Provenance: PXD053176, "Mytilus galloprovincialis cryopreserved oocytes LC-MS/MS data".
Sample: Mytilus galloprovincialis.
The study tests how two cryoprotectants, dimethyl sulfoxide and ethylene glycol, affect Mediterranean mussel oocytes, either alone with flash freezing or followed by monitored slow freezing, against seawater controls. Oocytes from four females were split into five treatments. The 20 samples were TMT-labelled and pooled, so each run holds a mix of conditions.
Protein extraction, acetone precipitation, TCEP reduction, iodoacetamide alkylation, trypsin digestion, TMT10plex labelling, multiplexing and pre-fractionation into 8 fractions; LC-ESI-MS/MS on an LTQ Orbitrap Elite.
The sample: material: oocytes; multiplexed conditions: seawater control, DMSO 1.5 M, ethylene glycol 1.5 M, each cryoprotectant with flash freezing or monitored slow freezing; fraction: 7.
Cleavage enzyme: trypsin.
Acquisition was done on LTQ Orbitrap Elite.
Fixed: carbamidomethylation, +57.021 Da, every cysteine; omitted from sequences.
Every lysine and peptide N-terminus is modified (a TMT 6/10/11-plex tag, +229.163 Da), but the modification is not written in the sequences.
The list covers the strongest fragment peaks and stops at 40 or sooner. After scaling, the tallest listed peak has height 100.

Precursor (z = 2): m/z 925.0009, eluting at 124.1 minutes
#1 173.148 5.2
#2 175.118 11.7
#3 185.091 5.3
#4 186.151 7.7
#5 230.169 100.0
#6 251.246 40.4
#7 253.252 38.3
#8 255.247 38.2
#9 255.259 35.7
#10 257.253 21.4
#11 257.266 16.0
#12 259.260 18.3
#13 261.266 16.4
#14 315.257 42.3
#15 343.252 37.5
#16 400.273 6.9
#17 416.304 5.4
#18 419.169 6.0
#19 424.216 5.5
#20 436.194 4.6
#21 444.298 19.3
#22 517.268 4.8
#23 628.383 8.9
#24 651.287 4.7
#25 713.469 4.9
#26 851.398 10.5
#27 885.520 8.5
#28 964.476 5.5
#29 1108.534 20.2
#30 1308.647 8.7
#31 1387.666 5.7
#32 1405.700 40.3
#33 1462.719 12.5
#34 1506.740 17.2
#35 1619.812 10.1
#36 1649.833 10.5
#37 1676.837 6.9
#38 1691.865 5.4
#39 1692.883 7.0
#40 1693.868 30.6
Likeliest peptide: ITPSIGSISISQCTR
Certainty: high, 99%
Other contenders: none close
Molecular formula: C75[13C]4H138N21[15N]O26S
Theoretical neutral mass: 1847.9978 Da
Precursor mass error: -5.7 ppm
Matched intensity: 50%
Cleavages seen: 10 of 14
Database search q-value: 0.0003
Protein: Uncharacterized protein (MGAL_10B058600, A0A8B6F3H4)
Observed mass: 1847.987 Da
Order not fixed by the main ion series: G6-S7, S9-I10, S11-Q12, C13-T14
Fragment ions: y1 at 175.118 | intact tag at 230.169 | a1 at 315.257 | b1 at 343.252 | a2 at 416.304 | y3-NH3 at 419.169 | y3 at 436.194 | b2 at 444.298 | b4 at 628.383 | y5 at 651.287 | y7 at 851.398 | b7 at 885.520 | y8 at 964.476 | y10 at 1108.534 | y12 at 1308.647 | y13 at 1405.700 | y14 at 1506.740